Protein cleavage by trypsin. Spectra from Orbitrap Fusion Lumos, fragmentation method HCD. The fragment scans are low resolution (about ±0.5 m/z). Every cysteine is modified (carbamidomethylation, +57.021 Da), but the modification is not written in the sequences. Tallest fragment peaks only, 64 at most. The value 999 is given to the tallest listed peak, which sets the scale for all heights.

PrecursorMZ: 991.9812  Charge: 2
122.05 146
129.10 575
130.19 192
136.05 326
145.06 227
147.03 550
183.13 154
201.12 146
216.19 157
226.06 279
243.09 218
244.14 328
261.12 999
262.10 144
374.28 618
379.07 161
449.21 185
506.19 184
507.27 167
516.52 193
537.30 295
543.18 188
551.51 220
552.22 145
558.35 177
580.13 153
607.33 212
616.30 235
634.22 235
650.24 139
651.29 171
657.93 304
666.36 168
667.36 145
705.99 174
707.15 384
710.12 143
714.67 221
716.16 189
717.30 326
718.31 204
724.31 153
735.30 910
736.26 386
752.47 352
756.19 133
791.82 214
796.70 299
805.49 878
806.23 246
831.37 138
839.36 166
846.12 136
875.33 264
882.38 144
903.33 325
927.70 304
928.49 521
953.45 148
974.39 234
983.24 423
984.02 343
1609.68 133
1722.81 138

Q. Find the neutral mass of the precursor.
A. 1981.948 Da [(m/z − 1.00728) × 2].

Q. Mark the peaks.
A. {"y1 +K": 147.03, "y2 +N": 261.12, "y3 +L": 374.28, "y4 +Y": 537.30, "y5 +N": 651.29, "y6 +T": 752.47, "y15 2+": 846.12, "y16 2+ +Y": 927.70, "b3 +EYR": 449.21, "b4 +G": 506.19, "b5 +Q": 634.22, "b6 +T": 735.30, "b8 +PA": 903.33, "b14": 1609.68, "b14 2+": 805.49, "b15 +L": 1722.81, "y1-H2O": 129.10, "y2-H2O": 243.09, "y2-NH3": 244.14, "b6-H2O": 717.30, "b5-H2O or b11 2+": 616.30, "precursor-H2O 2+": 983.24, "immonium Y": 136.05, "b6 M+1": 736.26}

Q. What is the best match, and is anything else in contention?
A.
- EYRGQTPAQAETNYLNK: 0.99

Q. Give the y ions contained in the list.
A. y1, y2, y3, y4, y5, y6, y15 and y16.

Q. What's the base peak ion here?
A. m/z 261.12 corresponds to y2, i.e. the last 2 residues (NK), charge 1+.